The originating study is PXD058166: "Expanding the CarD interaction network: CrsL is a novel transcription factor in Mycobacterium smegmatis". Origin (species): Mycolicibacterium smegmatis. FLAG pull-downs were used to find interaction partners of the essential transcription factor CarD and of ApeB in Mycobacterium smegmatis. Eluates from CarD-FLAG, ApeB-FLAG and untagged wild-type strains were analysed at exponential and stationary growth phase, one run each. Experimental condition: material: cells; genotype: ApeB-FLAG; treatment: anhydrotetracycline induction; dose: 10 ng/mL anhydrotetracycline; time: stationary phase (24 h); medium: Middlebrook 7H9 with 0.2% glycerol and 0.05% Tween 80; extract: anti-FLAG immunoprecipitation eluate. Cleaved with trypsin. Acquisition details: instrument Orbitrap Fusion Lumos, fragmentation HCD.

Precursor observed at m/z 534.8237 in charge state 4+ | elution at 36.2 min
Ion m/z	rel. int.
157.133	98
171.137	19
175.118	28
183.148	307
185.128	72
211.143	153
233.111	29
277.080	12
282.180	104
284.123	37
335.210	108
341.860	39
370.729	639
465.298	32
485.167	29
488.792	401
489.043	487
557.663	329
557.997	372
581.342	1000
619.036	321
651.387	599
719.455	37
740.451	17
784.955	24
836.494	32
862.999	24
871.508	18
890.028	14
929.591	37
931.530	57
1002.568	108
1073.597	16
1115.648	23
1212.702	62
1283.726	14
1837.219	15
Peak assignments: a2 at 157.133, y1 at 175.118, internal PI-CO at 183.148, b2 at 185.128, internal PI at 211.143, b3 at 282.180, internal PAD at 284.123, y6++ at 335.210, y10+++ at 341.860, y7++ at 370.729, y19++++ at 488.792, y19++++ 13C at 489.043, y16+++ at 557.663, y16+++ 13C at 557.997, y17+++ at 581.342, y18+++ at 619.036, y19+++ at 651.387, y7 at 740.451, y17-NH3++ at 862.999, y17++ at 871.508
Rank 1: LAPIAPVRPVVPADAPGALRR
Estimated probability: 90%
Close rivals: none
Elemental formula: C97H166N30O24
Monoisotopic mass: 2135.2691 Da
Precursor error: -1.6 ppm
Share of listed intensity explained: 90%
Backbone bonds with an ion: 8 of 20
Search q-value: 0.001
Source protein: Cholesterol oxidase (MSMEG_1604, A0QSU5)
Residues the ladder does not order: L1-A2, P6-V11, P12-D14, P16-R20